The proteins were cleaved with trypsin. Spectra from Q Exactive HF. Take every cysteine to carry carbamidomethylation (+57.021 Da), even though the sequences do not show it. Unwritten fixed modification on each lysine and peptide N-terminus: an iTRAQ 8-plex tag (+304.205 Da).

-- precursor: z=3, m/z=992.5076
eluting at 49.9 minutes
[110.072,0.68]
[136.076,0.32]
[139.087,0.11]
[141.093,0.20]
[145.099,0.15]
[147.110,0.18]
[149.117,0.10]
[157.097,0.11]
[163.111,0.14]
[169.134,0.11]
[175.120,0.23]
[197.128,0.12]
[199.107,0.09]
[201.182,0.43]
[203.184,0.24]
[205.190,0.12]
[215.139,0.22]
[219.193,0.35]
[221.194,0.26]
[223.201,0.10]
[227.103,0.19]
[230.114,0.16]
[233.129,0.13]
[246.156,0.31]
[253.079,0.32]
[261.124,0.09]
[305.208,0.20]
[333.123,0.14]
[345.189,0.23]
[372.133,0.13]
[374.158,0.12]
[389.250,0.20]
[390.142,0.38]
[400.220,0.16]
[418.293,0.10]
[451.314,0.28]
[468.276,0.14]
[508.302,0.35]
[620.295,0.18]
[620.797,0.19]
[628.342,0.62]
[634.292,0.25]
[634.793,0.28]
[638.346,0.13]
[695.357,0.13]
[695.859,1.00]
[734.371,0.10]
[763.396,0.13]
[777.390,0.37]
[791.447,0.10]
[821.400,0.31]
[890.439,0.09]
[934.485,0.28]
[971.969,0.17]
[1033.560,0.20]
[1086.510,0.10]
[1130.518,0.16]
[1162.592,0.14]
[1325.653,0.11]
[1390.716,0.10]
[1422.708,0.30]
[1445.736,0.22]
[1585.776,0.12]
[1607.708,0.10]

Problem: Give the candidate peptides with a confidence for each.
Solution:
1. YKDMEDYPYEVLSTEDITR (90%)

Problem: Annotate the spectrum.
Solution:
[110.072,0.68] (unknown)
[136.076,0.32] (Y immonium)
[139.087,0.11] (unknown)
[141.093,0.20] (unknown)
[145.099,0.15] (unknown)
[147.110,0.18] (unknown)
[149.117,0.10] (unknown)
[157.097,0.11] (unknown)
[163.111,0.14] (unknown)
[169.134,0.11] (unknown)
[175.120,0.23] (y1)
[197.128,0.12] (unknown)
[199.107,0.09] (unknown)
[201.182,0.43] (unknown)
[203.184,0.24] (unknown)
[205.190,0.12] (unknown)
[215.139,0.22] (unknown)
[219.193,0.35] (unknown)
[221.194,0.26] (unknown)
[223.201,0.10] (unknown)
[227.103,0.19] (unknown)
[230.114,0.16] (unknown)
[233.129,0.13] (unknown)
[246.156,0.31] (unknown)
[253.079,0.32] (unknown)
[261.124,0.09] (unknown)
[305.208,0.20] (unknown)
[333.123,0.14] (unknown)
[345.189,0.23] (unknown)
[372.133,0.13] (unknown)
[374.158,0.12] (unknown)
[389.250,0.20] (y3)
[390.142,0.38] (unknown)
[400.220,0.16] (unknown)
[418.293,0.10] (unknown)
[451.314,0.28] (unknown)
[468.276,0.14] (b1)
[508.302,0.35] (b3++)
[620.295,0.18] (unknown)
[620.797,0.19] (unknown)
[628.342,0.62] (unknown)
[634.292,0.25] (unknown)
[634.793,0.28] (unknown)
[638.346,0.13] (b5++)
[695.357,0.13] (unknown)
[695.859,1.00] (b6++)
[734.371,0.10] (y6)
[763.396,0.13] (unknown)
[777.390,0.37] (b7++)
[791.447,0.10] (unknown)
[821.400,0.31] (y7)
[890.439,0.09] (unknown)
[934.485,0.28] (y8)
[971.969,0.17] (b10++)
[1033.560,0.20] (y9)
[1086.510,0.10] (unknown)
[1130.518,0.16] (unknown)
[1162.592,0.14] (y10)
[1325.653,0.11] (y11)
[1390.716,0.10] (b6)
[1422.708,0.30] (y12)
[1445.736,0.22] (unknown)
[1585.776,0.12] (y13)
[1607.708,0.10] (unknown)

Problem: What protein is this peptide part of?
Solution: RBR-type E3 ubiquitin transferase (C7M84_013784, A0A3R7NVW6), residues 39 to 57.